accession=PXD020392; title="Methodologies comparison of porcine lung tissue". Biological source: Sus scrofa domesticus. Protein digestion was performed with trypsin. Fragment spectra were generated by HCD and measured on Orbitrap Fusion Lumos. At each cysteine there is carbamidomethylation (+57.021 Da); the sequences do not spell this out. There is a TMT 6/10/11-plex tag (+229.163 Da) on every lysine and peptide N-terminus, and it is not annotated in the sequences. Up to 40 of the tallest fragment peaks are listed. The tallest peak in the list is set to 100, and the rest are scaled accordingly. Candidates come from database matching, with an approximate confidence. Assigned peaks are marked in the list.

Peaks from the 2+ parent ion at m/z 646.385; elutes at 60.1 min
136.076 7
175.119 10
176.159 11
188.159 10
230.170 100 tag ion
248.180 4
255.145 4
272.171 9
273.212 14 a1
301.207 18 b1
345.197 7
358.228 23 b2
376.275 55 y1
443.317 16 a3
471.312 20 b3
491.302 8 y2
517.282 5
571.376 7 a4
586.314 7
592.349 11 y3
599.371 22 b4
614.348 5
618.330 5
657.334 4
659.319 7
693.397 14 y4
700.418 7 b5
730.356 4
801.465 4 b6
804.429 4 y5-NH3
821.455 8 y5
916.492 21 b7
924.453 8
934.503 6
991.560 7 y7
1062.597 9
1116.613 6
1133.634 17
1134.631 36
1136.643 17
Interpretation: AGLQTTDK (near certain, 99%)
PTMs: only the fixed ones; Chemical formula: C50[13C]8H100N12[15N]2O18; Theoretical neutral mass: 1290.7549 Da; Share of listed intensity explained: 64%; Cleavages seen: 7 of 7; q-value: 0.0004; Measured neutral mass: 1290.755 Da